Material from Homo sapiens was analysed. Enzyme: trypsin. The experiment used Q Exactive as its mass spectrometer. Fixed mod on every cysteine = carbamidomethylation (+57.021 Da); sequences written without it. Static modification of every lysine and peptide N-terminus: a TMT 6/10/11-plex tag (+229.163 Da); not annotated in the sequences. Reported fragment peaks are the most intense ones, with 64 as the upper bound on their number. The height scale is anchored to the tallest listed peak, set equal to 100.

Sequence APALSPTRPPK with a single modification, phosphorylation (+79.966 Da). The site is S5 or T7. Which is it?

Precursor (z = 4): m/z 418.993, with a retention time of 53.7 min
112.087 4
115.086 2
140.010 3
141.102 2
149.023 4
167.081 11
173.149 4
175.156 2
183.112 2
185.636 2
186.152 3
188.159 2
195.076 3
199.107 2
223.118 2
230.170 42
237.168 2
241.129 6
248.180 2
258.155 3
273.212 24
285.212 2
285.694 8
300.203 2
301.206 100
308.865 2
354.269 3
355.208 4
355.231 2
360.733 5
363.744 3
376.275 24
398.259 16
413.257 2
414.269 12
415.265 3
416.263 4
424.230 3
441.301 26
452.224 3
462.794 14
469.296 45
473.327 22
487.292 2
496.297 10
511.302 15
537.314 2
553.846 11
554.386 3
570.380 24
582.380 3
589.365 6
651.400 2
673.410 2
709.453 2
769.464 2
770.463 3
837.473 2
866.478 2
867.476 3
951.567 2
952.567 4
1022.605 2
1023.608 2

On the basis of y6+++ at 308.865, y5++ at 414.269 and y6++ at 462.794, the site that fits is S5, not T7. The modification resides on S5; written in full, APALS[Phospho]PTRPPK.

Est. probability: 99%
Matched peaks: 112.09 imm(R-NH3), 199.11 internal PT, 230.17 intact tag, 237.17 y2++, 258.16 internal TR, 273.21 a1, 285.69 y3++, 301.21 b1, 308.87 y6+++, 355.21 internal PTR, 355.23 y4-NH3++, 363.74 y4++, 376.28 y1, 398.26 b2, 414.27 y5++, 441.30 a3, 462.79 y6++, 469.30 b3, 473.33 y2, 553.85 y8-H3PO4++, 554.39 a4, 570.38 y3, 582.38 b4, 589.37 y9-H3PO4++, 651.40 b5-H3PO4, 709.45 y4-NH3